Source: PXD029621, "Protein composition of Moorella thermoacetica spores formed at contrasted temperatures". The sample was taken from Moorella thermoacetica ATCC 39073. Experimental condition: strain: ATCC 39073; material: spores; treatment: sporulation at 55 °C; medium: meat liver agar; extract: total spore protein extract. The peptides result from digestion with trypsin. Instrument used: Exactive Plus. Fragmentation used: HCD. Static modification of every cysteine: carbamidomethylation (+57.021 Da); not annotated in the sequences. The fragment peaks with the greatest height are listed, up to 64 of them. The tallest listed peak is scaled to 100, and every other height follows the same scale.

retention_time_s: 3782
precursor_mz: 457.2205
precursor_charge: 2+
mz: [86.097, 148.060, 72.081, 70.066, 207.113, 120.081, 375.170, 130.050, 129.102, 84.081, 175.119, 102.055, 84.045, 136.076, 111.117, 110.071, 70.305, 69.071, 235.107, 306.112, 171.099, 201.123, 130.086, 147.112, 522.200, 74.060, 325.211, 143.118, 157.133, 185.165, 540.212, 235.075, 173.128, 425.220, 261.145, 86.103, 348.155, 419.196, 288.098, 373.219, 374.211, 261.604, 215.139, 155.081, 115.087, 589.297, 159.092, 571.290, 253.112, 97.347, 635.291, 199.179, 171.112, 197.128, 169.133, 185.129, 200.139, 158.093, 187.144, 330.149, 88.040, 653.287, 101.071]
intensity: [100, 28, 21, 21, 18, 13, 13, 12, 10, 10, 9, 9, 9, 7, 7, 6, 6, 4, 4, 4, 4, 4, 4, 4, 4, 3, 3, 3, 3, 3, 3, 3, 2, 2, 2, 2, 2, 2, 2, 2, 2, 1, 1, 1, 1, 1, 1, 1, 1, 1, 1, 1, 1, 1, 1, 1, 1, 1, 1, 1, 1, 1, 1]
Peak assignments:
  84.045 E-H2O immonium
  86.097 L/I immonium
  102.055 E immonium
  120.081 F immonium
  130.050 y1-H2O
  148.060 y1
  207.113 a2
  235.075 int. SM[+15.9949]
  235.107 b2
  261.145 y2
  306.112 int. ASM[+15.9949]
  374.211 int. M[+15.9949]LL
  375.170 b4-H2O
  419.196 int. ASM[+15.9949]L
  425.220 parent-CH4SO 2+
  522.200 b5-H2O
  540.212 b5
  589.297 b6-CH4SO
  635.291 b6-H2O
Likeliest peptide: SFASM[+15.9949]LLE
P(correct): 99%
Close rivals: none in contention
PTMs: oxidation on M5; Chemical formula: C40H64N8O14S; Calculated monoisotopic mass: 912.4263 Da; Mass error: +0.2 ppm; Intensity explained: 58%; Cleavages seen: 4 of 7